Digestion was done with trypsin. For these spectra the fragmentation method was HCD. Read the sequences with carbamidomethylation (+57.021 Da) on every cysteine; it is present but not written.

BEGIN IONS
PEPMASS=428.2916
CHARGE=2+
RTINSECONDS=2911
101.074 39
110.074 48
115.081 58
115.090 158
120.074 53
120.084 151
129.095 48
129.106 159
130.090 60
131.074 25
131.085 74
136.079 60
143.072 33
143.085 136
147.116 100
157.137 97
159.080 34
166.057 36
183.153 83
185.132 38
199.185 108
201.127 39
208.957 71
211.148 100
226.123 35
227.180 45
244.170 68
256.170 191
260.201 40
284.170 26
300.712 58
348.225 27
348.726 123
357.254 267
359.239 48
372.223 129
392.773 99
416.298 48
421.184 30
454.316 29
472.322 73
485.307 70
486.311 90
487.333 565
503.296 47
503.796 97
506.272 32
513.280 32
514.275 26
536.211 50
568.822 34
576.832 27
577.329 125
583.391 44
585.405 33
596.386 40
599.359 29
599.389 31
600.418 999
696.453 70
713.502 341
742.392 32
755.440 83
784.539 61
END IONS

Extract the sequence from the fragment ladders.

Precursor: m/z 428.2916; charge: 2+; neutral mass: 854.569 Da.

y series | from C-terminus | start H2O + H+ (19.018):
y(n) 416.298: +397.280 = residues not identified by this step
y(n) 487.333: +71.035 = A
y(n) 600.418: +113.085 = L/I
y(n) 713.502: +113.084 = L/I
y(n) 784.539: +71.037 = A
Going from the last y ion to the whole peptide (MH+): 71.04 = A

Reading, N- to C-terminus: AALLA{397.280} (unresolved stretches are given as masses). L = Leu or Ile.

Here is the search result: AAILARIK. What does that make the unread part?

- RIK: calculated 397.280, observed 397.280
Calculated mass 854.570 Da; observed 854.569 Da.

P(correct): 99%
Assigned peaks:
600.42,y5
487.33,y4
713.50,y6
357.25,y6 2+
392.77,y7 2+
244.17,y4 2+
784.54,y7
300.71,y5 2+
416.30,y3
583.39,y5-NH3
596.39,b6
454.32,internal ILAR